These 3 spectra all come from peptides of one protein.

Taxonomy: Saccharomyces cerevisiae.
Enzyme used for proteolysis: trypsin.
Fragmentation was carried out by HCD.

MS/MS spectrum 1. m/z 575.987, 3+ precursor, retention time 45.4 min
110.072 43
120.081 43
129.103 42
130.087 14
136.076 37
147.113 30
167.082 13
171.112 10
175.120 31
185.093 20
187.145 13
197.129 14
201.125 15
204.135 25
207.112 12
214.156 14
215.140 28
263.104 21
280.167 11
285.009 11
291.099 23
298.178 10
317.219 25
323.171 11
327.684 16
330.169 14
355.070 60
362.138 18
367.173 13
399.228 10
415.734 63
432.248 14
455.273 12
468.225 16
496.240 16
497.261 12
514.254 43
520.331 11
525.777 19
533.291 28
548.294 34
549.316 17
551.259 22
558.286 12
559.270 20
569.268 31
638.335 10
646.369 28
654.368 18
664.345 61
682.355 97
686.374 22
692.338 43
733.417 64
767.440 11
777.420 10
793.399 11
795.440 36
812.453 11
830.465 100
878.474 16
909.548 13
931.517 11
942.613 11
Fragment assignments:
147.11	y1
204.14	y2
317.22	y3
432.25	y4
533.29	y5
646.37	y6
733.42	y7
830.47	y8
415.73	y8 2+
931.52	y9
367.17	b4
468.23	b5
569.27	b6
682.36	b7
795.44	b8
129.10	y1-H2O
130.09	y1-NH3
812.45	y8-H2O
551.26	b6-H2O
664.35	b7-H2O
777.42	b8-H2O
878.47	b9-H2O
767.44	a8
167.08	PS-H2O internal
171.11	IG internal
185.09	PS internal
187.15	TL-CO internal
197.13	TL-H2O internal
201.13	SL internal
215.14	TL internal
280.17	PSL-H2O internal
298.18	PSL internal
330.17	LTD internal
399.23	ITPS internal
514.25	PSLTD internal
110.07	Imm-H
Peptide candidates:
1) TGAHTTLITPSLTDIGK - confident

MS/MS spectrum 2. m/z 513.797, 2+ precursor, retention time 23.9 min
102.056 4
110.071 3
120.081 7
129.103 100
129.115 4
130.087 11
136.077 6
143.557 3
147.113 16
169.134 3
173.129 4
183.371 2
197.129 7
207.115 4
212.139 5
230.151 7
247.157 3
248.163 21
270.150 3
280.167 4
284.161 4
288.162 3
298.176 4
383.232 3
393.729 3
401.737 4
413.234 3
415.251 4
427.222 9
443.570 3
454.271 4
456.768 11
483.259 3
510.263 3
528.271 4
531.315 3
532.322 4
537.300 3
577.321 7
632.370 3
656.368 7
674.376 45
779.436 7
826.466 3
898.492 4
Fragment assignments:
147.11	y1
248.16	y2
577.32	y5
674.38	y6
401.74	y7 2+
537.30	b5
779.44	b7
129.10	y1-H2O
130.09	y1-NH3
230.15	y2-H2O
656.37	y6-H2O
207.12	b2-H2O
632.37	b6-H2O
197.13	a2
280.17	PSL-H2O internal
298.18	PSL internal
427.22	PSLE internal
528.27	PSLET internal
102.06	Imm-E
Peptide candidates:
1) [Gln->pyro-Glu]-QLKPSLETK - confident

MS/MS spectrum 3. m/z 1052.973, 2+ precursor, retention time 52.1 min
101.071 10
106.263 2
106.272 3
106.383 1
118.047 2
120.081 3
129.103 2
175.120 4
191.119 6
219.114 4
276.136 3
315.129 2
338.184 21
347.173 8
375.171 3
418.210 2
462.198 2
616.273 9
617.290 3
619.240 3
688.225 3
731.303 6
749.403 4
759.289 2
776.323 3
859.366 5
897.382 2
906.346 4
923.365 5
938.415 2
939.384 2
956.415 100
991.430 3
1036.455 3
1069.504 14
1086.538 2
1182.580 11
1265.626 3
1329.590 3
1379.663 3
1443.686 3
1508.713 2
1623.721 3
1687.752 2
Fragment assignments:
175.12	y1
338.18	y2
616.27	y4
731.30	y5
859.37	y6
956.42	y7
1069.50	y8
1182.58	y9
1443.69	y11
1687.75	y13
219.11	b2
347.17	b3
418.21	b4
776.32	b7
923.37	b8
1036.46	b9
938.42	y7-H2O
939.38	y7-NH3
1265.63	y10-CH4SO
1379.66	y11-CH4SO
1508.71	y12-CH4SO
759.29	b7-NH3
906.35	b8-NH3
191.12	a2
276.14	FQ internal
315.13	QAD internal
375.17	NM[Oxidation]L internal
462.20	FQAD internal
619.24	PQDYD internal
101.07	Imm-Q
120.08	Imm-F
Peptide candidates:
1) AFQADENM[Oxidation]LLPQDYDYR - confident

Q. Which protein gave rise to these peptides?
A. Mitochondrial translation optimization protein 1 (MTO1, P53070).

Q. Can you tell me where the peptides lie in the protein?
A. TGAHTTLITPSLTDIGK (58-74), QLKPSLETK (392-400), AFQADENMLLPQDYDYR (603-619).

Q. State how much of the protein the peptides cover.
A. 43 out of 669 residues (6%).